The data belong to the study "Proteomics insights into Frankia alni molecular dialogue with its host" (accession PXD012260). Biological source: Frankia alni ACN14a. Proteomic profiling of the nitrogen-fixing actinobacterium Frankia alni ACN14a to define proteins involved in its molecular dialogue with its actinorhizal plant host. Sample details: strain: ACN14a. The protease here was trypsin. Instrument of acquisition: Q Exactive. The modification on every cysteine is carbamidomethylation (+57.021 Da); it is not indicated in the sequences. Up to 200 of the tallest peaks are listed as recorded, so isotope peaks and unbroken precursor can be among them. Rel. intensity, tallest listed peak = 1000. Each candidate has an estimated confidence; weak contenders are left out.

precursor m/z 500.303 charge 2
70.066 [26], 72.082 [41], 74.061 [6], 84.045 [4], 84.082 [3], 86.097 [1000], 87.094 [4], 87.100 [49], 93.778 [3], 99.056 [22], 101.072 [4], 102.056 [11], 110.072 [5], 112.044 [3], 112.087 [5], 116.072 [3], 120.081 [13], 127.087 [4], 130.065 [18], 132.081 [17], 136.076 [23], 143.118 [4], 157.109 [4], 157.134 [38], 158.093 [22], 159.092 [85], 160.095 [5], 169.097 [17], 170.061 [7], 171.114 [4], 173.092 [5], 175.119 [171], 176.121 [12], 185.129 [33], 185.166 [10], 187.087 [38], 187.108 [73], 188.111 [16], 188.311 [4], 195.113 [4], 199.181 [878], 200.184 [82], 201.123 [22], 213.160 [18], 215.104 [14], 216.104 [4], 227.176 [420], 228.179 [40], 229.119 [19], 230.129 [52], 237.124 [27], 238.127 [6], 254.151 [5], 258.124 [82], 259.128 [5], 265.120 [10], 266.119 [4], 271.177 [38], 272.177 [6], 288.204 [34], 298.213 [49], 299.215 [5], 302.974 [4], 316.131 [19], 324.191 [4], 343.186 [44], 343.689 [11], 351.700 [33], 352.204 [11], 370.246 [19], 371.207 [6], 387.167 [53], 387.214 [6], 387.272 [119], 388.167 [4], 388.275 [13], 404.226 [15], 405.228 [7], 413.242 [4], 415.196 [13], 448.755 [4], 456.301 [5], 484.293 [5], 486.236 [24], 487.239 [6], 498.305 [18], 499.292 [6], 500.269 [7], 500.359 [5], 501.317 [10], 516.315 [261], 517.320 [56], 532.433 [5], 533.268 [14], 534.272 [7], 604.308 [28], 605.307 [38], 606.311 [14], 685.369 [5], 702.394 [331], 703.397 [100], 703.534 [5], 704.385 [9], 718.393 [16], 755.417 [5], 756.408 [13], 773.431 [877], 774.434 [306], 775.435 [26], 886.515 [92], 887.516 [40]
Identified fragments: 175.119 -> y1 +R; 288.204 -> y2 +L; 387.272 -> y3 +V; 516.315 -> y4 +E; 702.394 -> y5 +W; 351.700 -> y5(2+); 773.431 -> y6 +A; 886.515 -> y7 +L; 227.176 -> b2 +LL; 298.213 -> b3 +A; 484.293 -> b4 +W; 157.109 -> y1-18; 158.093 -> y1-17; 271.177 -> y2-17; 370.246 -> y3-17; 498.305 -> y4-18; 685.369 -> y5-17; 343.186 -> y5-17(2+); 755.417 -> y6-18; 756.408 -> y6-17; 199.181 -> a2; 456.301 -> a4; 157.134 -> internal LA-28; 185.129 -> internal LA; 185.166 -> internal VL-28; 201.123 -> internal EV-28; 213.160 -> internal VL; 229.119 -> internal EV; 230.129 -> internal AW-28; 258.124 -> internal AW; 316.131 -> internal WE; 371.207 -> internal LAW; 387.167 -> internal AWE; 415.196 -> internal WEV; 486.236 -> internal AWEV; 72.082 -> immonium V; 84.045 -> immonium E-18; 86.097 -> immonium L/I; 102.056 -> immonium E; 112.087 -> immonium R-17; 159.092 -> immonium W; 87.100 -> immonium L/I isotope; 160.095 -> immonium W isotope; 176.121 -> y1 isotope; 200.184 -> a2 isotope; 228.179 -> b2 isotope; 259.128 -> internal AW isotope; 272.177 -> y2-17 isotope; 299.215 -> b3 isotope; 343.689 -> y5-17(2+) isotope; 352.204 -> y5(2+) isotope; 388.167 -> internal AWE isotope; 388.275 -> y3 isotope; 487.239 -> internal AWEV isotope; 517.320 -> y4 isotope; 703.397 -> y5 isotope; 774.434 -> y6 isotope; 775.435 -> y6 2nd isotope; 887.516 -> y7 isotope
Shortlist:
1. LLAWEVLR (0.99)
Theoretical neutral mass: 998.5913 Da | Bonds covered: 7 of 7 | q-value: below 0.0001 | Source protein: SAM-dependent MTase RsmB/NOP-type domain-containing protein (FRAAL5224, Q0RF90) | Residues: 23-30 | Protein's organism: Frankia alni | Precursor neutral mass: 998.591 Da